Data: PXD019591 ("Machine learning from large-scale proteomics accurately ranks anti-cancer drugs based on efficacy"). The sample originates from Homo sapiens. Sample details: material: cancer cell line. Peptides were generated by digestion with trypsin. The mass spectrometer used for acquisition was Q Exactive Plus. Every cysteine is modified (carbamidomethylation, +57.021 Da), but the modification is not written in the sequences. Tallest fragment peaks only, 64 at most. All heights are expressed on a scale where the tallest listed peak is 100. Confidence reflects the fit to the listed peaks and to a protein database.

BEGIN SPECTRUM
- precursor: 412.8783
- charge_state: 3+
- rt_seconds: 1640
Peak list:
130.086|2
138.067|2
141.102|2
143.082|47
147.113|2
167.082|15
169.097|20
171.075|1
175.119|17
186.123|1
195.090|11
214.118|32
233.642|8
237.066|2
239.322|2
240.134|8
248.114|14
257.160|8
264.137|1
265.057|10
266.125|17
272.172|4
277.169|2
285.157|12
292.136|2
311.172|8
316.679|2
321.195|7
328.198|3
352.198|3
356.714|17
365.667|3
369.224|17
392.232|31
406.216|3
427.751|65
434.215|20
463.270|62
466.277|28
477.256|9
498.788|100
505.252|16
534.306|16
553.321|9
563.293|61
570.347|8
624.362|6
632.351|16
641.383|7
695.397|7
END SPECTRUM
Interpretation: AAAAAAAAAVS(ph)RR (prob. 0.99)
Modified residues: phosphorylation on S11
Molecular formula: C47H86N19O18P
Theoretical neutral mass: 1235.6136 Da
Mass error: -0.4 ppm
Intensity explained: 56%
Bonds covered: 4 of 12
Organism: Homo sapiens
Observed mass: 1235.613 Da
Ions assigned:
498.788: y11-H3PO4 2+
427.751: y9-H3PO4 2+
463.270: y10-H3PO4 2+
143.082: b2
214.118: b3
392.232: y8-H3PO4 2+
175.119: y1
356.714: y7-H3PO4 2+
534.306: y12-H3PO4 2+
285.157: b4
257.160: a4
570.347: y5-H3PO4
321.195: y6-H3PO4 2+
641.383: y6-H3PO4
186.123: a3